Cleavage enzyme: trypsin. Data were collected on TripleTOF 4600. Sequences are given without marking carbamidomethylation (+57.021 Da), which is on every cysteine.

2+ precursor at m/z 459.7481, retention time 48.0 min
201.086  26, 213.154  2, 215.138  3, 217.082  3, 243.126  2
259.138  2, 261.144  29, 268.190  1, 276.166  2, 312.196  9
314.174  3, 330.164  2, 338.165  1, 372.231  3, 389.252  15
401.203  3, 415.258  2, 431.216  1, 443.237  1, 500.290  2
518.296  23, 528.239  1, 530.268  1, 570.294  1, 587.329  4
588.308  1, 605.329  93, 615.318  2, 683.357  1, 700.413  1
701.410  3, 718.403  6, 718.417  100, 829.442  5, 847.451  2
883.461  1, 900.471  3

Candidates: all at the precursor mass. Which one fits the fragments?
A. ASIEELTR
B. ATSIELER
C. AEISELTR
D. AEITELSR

AEISELTR, listed as C.

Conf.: 0.99
Fragment ions: 201.086 [b2] | 215.138 [internal LT] | 217.082 [internal SE] | 259.138 [y2-NH3] | 276.166 [y2] | 314.174 [b3] | 330.164 [internal EIS] | 372.231 [y3-NH3] | 389.252 [y3] | 401.203 [b4] | 431.216 [internal SELT] | 500.290 [y4-H2O] | 518.296 [y4] | 588.308 [y5-NH3] | 605.329 [y5] | 700.413 [y6-H2O] | 718.403 [y6] | 829.442 [y7-H2O] | 847.451 [y7]